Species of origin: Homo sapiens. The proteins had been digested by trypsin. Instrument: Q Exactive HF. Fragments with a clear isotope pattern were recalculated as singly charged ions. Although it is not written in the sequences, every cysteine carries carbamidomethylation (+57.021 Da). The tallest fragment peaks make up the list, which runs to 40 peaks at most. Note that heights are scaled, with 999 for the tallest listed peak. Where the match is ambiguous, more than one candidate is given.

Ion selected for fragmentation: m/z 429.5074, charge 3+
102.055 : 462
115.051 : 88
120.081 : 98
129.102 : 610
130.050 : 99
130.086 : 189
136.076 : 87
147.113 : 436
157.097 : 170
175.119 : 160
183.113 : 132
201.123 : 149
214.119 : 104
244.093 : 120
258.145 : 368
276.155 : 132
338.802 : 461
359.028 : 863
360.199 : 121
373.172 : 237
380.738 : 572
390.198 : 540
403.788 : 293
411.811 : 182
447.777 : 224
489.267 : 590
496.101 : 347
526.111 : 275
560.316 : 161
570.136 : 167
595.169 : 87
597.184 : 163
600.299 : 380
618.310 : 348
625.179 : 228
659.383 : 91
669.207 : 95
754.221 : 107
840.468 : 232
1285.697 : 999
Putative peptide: VGGTSDVEVNEK plus an iron(III) ion in place of three protons (+52.911 Da), site not determined 90%
Protein: 60 kDa heat shock protein, mitochondrial (HSPD1, P10809)
Location: 406-417
Species: Homo sapiens
Measured neutral mass: 1285.500 Da
Interpreted peaks:
mz,ion
102.06,imm. E
129.10,a2
130.09,y1-NH3
147.11,y1
157.10,b2
214.12,b3
258.15,y2-H2O
276.16,y2
373.17,y3-NH3
390.20,y3
489.27,y4
570.14,b6
600.30,y5-H2O
618.31,y5
669.21,b7